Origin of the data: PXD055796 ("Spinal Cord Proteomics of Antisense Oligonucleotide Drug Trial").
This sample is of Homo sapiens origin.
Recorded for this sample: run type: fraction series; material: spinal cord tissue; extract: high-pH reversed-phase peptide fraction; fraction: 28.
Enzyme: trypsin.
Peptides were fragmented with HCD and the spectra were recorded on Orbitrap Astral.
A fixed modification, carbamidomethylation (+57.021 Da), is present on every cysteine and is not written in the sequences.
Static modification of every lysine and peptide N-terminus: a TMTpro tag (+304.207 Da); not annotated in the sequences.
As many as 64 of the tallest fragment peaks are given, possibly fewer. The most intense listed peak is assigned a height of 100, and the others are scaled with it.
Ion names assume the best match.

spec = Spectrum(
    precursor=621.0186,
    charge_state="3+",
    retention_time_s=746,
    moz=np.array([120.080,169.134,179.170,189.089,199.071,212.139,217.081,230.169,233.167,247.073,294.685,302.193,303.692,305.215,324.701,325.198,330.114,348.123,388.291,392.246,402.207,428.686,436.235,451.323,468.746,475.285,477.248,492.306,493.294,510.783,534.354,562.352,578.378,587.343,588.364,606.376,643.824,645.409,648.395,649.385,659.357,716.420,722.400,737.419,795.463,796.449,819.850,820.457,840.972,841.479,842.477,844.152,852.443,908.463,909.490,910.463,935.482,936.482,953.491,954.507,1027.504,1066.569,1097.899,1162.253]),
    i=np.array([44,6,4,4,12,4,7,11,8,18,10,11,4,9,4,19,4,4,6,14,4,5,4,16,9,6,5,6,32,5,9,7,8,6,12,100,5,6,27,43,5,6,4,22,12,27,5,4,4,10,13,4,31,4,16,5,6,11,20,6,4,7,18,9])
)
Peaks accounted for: 451.323 y1 +K | 534.354 y2 +T(-18.01) | 648.395 y3 +N | 324.701 y3^2 | 795.463 y4 +F | 392.246 b1 +S | 493.294 b2 +T | 606.376 b3 +L | 737.419 b4 +M | 852.443 b5 +D | 953.491 b6 +T | 1066.569 b7 +L | 475.285 b2-H2O | 588.364 b3-H2O | 935.482 b6-H2O | 578.378 a3 | 199.071 internal-DT-H2O | 217.081 internal-DT | 247.073 internal-MD | 330.114 internal-MDT-H2O | 348.123 internal-MDT | 120.080 imm F | 305.215 cleaved tag
Putative peptide: STLMDTLFNT(-18.01)K
Posterior probability: 0.90
Modifications: dehydration on T10; Matched intensity: 55%; Bond coverage: 10 of 10; Residues the ladder does not order: none